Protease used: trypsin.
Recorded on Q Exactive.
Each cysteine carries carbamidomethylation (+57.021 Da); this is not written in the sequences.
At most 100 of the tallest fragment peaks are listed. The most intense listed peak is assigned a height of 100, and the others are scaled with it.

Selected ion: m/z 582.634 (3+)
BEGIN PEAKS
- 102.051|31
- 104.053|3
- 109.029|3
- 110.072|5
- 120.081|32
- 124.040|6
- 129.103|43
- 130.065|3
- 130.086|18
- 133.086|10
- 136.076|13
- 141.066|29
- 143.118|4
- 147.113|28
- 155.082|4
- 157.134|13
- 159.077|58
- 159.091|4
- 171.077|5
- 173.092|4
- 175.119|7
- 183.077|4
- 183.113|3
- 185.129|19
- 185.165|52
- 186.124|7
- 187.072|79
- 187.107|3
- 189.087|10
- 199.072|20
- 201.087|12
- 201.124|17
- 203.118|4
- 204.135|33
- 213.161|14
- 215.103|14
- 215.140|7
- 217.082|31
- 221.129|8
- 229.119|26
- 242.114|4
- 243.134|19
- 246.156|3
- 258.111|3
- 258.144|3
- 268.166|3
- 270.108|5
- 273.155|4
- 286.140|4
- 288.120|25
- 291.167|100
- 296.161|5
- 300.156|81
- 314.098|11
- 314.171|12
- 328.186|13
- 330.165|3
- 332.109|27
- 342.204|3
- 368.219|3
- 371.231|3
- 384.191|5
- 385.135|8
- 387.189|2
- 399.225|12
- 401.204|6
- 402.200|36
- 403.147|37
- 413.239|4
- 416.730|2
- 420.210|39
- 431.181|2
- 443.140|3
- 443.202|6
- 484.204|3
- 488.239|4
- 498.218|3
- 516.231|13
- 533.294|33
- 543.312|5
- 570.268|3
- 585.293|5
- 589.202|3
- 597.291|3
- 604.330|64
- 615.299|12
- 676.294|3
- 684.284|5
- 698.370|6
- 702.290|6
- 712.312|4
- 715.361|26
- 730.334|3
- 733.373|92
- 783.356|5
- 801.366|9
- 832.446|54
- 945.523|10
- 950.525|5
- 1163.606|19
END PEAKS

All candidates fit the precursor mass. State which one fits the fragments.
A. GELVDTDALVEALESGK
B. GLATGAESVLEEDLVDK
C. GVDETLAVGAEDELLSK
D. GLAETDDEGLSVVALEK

Best fit: A
Ion matches (b and y): 16 for A, 1 for B, 2 for C and 2 for D.

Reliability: 99%
Peak assignments:
y1-H2O+	129.10
y1-NH3+	130.09
y1+	147.11
internal-AL-CO	157.13
a2+	159.08
internal-EA-CO	173.09
internal-EA-H2O	183.08
internal-AL	185.13
internal-LV-CO	185.17
y2-H2O+	186.12
b2+	187.07
y2-NH3+	187.11
internal-DT-CO	189.09
internal-DT-H2O	199.07
internal-EA	201.09
internal-VE-CO	201.12
y2+	204.14
internal-LV	213.16
internal-VD	215.10
internal-EL-CO	215.14
internal-DT	217.08
internal-VE	229.12
internal-EL	243.13
y5-H2O++	258.14
internal-TDA-H2O	270.11
y3-H2O+	273.16
internal-TDA	288.12
y3+	291.17
internal-EAL-H2O	296.16
b3+	300.16
internal-DTD-H2O	314.10
internal-EAL	314.17
internal-LVD	328.19
internal-LES	330.17
internal-DTD	332.11
internal-ELV	342.20
a4+	371.23
internal-LESG	387.19
b4+	399.23
internal-TDAL	401.20
y4-H2O+	402.20
internal-DTDA	403.15
internal-ALVE	413.24
y8++	416.73
y4+	420.21
internal-VDTD	431.18
y5+	533.29
b6-H2O+	597.29
y6+	604.33
b6+	615.30
b7-H2O+	712.31
y7-H2O+	715.36
b7+	730.33
y7+	733.37
b8-H2O+	783.36
b8+	801.37
y8+	832.45
y9+	945.52